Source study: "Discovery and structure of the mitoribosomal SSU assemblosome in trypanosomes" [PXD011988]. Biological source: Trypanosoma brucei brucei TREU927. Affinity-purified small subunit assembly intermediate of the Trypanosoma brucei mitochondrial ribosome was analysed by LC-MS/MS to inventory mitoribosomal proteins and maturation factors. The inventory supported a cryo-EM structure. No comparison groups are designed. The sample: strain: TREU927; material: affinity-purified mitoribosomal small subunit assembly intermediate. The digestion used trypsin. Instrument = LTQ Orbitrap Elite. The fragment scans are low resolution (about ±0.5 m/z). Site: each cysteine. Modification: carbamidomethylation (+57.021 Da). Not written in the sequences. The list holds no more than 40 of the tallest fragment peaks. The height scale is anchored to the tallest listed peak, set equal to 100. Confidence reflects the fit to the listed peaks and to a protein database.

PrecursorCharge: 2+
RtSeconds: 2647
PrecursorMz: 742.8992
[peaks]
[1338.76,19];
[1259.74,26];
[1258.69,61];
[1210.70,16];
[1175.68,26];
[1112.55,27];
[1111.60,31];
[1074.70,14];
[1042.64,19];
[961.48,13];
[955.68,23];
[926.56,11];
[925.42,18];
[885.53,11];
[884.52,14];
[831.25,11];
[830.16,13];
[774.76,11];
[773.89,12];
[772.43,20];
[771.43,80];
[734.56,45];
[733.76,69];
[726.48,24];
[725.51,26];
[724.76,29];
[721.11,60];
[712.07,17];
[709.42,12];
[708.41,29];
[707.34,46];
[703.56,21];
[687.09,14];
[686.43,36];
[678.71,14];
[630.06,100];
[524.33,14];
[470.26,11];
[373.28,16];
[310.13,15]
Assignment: no reliable match
Precursor neutral mass: 1483.784 Da